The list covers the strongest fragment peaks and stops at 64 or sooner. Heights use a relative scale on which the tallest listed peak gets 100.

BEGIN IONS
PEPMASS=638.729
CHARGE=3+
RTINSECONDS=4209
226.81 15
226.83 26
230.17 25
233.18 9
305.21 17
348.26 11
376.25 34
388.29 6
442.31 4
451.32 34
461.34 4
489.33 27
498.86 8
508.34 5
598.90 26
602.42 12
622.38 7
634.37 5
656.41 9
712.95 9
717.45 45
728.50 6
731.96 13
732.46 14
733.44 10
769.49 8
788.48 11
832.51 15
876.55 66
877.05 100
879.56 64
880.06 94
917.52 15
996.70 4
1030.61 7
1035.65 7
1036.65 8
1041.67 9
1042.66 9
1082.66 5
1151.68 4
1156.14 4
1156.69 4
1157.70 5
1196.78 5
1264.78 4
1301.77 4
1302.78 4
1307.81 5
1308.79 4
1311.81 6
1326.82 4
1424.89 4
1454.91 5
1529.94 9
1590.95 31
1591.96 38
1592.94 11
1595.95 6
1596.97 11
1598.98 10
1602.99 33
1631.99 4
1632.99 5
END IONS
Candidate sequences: {"(tmtpro)-SEIVVPLIHNGK(tmtpro)": 0.90}
Modifications: a TMTpro tag on the N-terminus and a TMTpro tag on K12 | Formula: C75[13C]14H150N18[15N]4O23 | Monoisotopic mass: 1913.1595 Da | Explained intensity: 10% | Backbone bonds with an ion: 7 of 11 | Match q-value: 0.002 | From protein: GAF domain-containing protein (Bd3517, Q6MHM4) | Residues: 113-124 | Protein's organism: Bdellovibrio bacteriovorus
Peak labels:
- y1+, 451.32
- tag ion, 305.21
- b5+, 832.51
- b4+, 733.44
- b7+, 1042.66
- y3+, 622.38
- b3+, 634.37
- y2+, 508.34
- y7+, 1082.66
Looks chimeric with: (tmtpro)-ALLDAELK(tmtpro)K(tmtpro) [z=3] - b2+ 489.33, b3+ 602.42, b4+ 717.45, b5+ 788.48, b6+ 917.52, y3+ 996.70, b7+ 1030.61, y5+ 1196.78, y6+ 1311.81, y7+ 1424.89

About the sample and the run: The specimen is from Bdellovibrio bacteriovorus HD100. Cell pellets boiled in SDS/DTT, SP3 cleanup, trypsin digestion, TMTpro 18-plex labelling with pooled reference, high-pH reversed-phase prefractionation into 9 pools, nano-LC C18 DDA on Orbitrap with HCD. Conditions of this sample: strain: HD100 and K-12 MG1655; material: cell pellet; genotype: wild type; medium: Ca/HEPES buffer. Proteins were subjected to digestion with trypsin. The instrument in this experiment was Orbitrap Fusion Lumos.